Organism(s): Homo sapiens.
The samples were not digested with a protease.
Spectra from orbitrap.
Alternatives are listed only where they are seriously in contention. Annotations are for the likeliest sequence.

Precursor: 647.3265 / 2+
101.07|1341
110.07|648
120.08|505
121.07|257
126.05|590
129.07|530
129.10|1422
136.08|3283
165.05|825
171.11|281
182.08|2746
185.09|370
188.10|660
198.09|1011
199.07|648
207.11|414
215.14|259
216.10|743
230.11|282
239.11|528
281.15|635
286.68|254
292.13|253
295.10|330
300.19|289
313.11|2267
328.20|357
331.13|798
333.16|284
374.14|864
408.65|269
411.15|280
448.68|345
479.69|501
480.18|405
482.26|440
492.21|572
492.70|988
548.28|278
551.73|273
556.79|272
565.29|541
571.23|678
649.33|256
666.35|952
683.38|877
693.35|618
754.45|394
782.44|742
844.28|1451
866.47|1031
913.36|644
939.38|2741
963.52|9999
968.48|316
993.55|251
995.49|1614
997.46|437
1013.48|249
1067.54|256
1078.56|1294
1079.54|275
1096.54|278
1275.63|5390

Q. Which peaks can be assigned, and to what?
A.
182.08 → y1 +Y
281.15 → y2 +V
666.35 → y5 +RTQ
866.47 → y7 +SI
963.52 → y8 +P
482.26 → y8^2
1078.56 → y9 +D
216.10 → b2 +QS
331.13 → b3 +D
556.79 → b10^2
649.33 → y5-17
198.09 → b2-18
199.07 → b2-17
313.11 → b3-18
411.15 → b4-17
995.49 → b9-18
548.28 → b10-17^2
101.07 → a1
188.10 → a2
185.09 → int PS
230.11 → int TQ
683.38 → int PSIRTQ
136.08 → immonium Y

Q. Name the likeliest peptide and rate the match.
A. QSDPSIRTQVY [0.99]

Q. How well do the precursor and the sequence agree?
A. Since the calculated m/z is 647.3253, the error works out to +1.8 ppm.

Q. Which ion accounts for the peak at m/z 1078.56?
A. That's y9 at m/z 1078.56, in other words the last 9 residues (DPSIRTQVY), charge 1+.

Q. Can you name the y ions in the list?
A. y1, y2, y5, y7, y8 and y9.

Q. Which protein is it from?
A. Probable ribonuclease ZC3H12C (ZC3H12C, Q9C0D7), residues 490 to 500.